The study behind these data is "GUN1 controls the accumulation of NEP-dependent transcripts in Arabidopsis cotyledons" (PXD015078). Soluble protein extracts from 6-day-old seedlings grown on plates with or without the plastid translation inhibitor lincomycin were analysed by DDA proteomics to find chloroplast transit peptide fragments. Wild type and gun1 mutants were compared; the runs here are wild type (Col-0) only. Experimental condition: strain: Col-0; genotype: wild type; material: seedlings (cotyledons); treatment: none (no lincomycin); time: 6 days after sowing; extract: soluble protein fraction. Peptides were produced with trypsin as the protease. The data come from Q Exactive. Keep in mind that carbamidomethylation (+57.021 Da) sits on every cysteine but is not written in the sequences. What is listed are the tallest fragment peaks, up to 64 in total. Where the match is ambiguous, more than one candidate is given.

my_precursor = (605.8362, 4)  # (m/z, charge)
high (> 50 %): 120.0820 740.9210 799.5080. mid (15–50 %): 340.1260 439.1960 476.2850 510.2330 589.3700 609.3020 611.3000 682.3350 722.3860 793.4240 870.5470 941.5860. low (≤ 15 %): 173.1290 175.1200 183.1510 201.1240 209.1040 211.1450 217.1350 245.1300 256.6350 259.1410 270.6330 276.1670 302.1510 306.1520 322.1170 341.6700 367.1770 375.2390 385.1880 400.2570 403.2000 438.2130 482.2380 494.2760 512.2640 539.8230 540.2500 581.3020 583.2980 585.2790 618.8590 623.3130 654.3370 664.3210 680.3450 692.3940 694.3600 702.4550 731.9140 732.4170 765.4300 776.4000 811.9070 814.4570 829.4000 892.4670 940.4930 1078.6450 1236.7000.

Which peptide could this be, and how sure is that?
DSHVAVLAFPFGTHAAPLLTVTR
Certainty: firm
Also possible: n/a

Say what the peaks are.
| m/z | ion |
|---|---|
| 175.1200 | y(1) +R |
| 276.1670 | y(2) +T |
| 375.2390 | y(3) +V |
| 476.2850 | y(4) +T |
| 589.3700 | y(5) +L |
| 702.4550 | y(6) +L |
| 799.5080 | y(7) +P |
| 400.2570 | y(7)^2 |
| 870.5470 | y(8) +A |
| 941.5860 | y(9) +A |
| 1078.6450 | y(10) +H |
| 539.8230 | y(10)^2 |
| 618.8590 | y(12)^2 +GT |
| 692.3940 | y(13)^2 +F |
| 740.9210 | y(14)^2 +P |
| 814.4570 | y(15)^2 +F |
| 340.1260 | b(3) +DSH |
| 439.1960 | b(4) +V |
| 510.2330 | b(5) +A |
| 609.3020 | b(6) +V |
| 722.3860 | b(7) +L |
| 793.4240 | b(8) +A |
| 940.4930 | b(9) +F |
| 259.1410 | y(2)-NH3 |
| 731.9140 | y(14)-H2O^2 |
| 322.1170 | b(3)-H2O |
| 482.2380 | a(5) |
| 765.4300 | a(8) |
| 173.1290 | int. TV-CO |
| 183.1510 | int. PL-CO |
| 201.1240 | int. TV |
| 209.1040 | int. HA |
| 211.1450 | int. PL |
| 217.1350 | int. FP-CO |
| 245.1300 | int. FP |
| 302.1510 | int. PFG |
| 367.1770 | int. GTHA |
| 403.2000 | int. PFGT |
| 611.3000 | int. PFGTHA |
| 120.0820 | immonium F |
| 732.4170 | y(14)-H2O^2 M+1 |